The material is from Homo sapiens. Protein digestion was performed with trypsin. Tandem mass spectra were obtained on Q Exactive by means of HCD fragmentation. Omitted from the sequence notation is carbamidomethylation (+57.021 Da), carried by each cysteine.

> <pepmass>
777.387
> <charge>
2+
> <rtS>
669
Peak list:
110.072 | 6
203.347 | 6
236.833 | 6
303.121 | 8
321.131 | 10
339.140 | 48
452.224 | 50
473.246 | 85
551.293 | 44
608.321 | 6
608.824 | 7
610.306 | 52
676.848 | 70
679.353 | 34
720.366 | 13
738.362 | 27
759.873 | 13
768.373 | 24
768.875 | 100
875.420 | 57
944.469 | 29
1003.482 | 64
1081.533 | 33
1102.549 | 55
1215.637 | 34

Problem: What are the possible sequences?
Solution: NSHLVQHQHPNSR, probability 99%

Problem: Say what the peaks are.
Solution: 110.072 imm(H), 321.131 b3-H2O, 339.140 b3, 452.224 b4, 473.246 y4, 551.293 b5, 608.321 y10 2+, 608.824 y10 2+ iso1, 610.306 y5, 676.848 y11 2+, 679.353 b6, 720.366 y12 2+, 738.362 y6, 768.875 parent-NH3 2+, 875.420 y7, 944.469 b8, 1003.482 y8, 1081.533 b9, 1102.549 y9, 1215.637 y10

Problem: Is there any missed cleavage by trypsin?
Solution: Missed cleavages: none.

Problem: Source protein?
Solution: Zinc finger protein 8 (ZNF8, P17098), residues 509 to 521.

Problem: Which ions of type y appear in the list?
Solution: y4, y5, y6, y7, y8, y9, y10, y11 and y12.

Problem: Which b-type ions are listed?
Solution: b3, b4, b5, b6, b8 and b9.